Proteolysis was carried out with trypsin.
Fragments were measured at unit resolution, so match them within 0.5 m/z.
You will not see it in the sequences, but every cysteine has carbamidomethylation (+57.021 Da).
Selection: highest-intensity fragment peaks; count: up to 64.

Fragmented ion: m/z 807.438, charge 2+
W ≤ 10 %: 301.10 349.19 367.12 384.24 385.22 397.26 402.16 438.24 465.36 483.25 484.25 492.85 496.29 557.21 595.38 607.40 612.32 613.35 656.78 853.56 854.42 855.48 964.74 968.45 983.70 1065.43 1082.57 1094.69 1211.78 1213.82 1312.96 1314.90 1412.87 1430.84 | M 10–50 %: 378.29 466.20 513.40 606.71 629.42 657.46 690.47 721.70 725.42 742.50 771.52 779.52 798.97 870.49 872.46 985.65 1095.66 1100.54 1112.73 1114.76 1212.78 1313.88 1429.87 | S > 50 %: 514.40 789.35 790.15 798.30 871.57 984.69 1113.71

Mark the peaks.
301.10 -> b3+; 378.29 -> y3+; 384.24 -> b4-H2O+; 402.16 -> b4+; 483.25 -> b5-H2O+; 492.85 -> y8++; 514.40 -> y4+; 612.32 -> b6-H2O+; 613.35 -> b6-NH3+; 629.42 -> y5+; 657.46 -> y11++; 725.42 -> b7-H2O+; 742.50 -> y6+; 798.30 -> precursor-H2O++; 853.56 -> y7-H2O+; 855.48 -> b8-NH3+; 871.57 -> y7+; 872.46 -> b8+; 968.45 -> b9-NH3+; 984.69 -> y8+; 985.65 -> y8+ iso1; 1082.57 -> b10-H2O+; 1095.66 -> y9-H2O+; 1100.54 -> b10+; 1113.71 -> y9+; 1114.76 -> y9+ iso1; 1212.78 -> y10+; 1213.82 -> y10+ iso1; 1313.88 -> y11+; 1314.90 -> y11+ iso1; 1412.87 -> b13-NH3+; 1429.87 -> b13+; 1430.84 -> b13+ iso1

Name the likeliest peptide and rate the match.
* NGETVEIEIDK[+8.0142]GK[+8.0142]R[+10.0083], high